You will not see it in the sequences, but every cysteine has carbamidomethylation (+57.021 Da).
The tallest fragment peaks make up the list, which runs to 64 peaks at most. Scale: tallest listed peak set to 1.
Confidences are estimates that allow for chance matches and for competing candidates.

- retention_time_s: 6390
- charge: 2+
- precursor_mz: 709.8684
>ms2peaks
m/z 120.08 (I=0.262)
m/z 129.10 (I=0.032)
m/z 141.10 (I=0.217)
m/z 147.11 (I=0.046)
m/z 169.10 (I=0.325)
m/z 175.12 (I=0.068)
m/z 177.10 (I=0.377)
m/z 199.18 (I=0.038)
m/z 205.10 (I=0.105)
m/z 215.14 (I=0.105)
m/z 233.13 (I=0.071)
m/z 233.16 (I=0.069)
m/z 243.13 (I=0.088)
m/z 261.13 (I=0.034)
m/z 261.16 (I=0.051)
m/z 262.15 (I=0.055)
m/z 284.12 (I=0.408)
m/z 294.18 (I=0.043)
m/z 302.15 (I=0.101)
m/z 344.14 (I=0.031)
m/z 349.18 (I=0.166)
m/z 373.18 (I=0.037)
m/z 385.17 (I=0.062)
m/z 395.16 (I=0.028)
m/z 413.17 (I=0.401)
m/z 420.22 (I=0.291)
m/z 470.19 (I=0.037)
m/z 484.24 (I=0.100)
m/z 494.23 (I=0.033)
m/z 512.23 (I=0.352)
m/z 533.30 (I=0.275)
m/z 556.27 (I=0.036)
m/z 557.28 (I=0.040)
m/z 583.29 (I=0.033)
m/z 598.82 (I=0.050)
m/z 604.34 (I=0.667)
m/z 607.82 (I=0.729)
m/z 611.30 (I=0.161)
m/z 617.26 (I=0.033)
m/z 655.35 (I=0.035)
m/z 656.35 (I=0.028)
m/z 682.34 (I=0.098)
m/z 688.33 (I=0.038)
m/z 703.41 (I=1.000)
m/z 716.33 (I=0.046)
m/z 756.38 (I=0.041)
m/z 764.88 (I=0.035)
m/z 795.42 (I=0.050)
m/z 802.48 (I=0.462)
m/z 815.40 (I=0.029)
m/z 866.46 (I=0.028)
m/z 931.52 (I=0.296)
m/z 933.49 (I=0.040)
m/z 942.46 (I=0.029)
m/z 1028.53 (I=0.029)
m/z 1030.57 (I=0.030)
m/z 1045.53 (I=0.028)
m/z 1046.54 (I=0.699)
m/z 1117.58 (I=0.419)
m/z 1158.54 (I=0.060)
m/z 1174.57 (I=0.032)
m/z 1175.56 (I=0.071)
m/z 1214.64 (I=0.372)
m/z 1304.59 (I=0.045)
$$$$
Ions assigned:
- imm(F), 120.08
- internal PA-CO, 141.10
- internal PA, 169.10
- y1, 175.12
- a2, 177.10
- b2, 205.10
- y2, 262.15
- internal PAD, 284.12
- b3, 302.15
- internal DEV, 344.14
- y3, 349.18
- b4, 373.18
- internal PADE, 413.17
- y4, 420.22
- internal PADEV, 512.23
- y5, 533.30
- y12-H2O++, 598.82
- y6, 604.34
- y12++, 607.82
- internal PADEVV, 611.30
- b6, 617.26
- a7, 688.33
- y7, 703.41
- b7, 716.33
- y8, 802.48
- y9, 931.52
- y10-H2O, 1028.53
- y10, 1046.54
- y11, 1117.58
- y12, 1214.64
Ranked matches:
1. GFPADEVVALASSR (prob. 0.99)
Modified residues: none | Molecular formula: C62H99N17O21 | Mass error: +1.5 ppm | Cleavages seen: 12 of 13 | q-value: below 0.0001 | Measured neutral mass: 1417.722 Da | Residues the ladder does not order: G1-F2

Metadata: Digestion was done with trypsin. Instrument used: Orbitrap Exploris 480. Fragmentation used: HCD.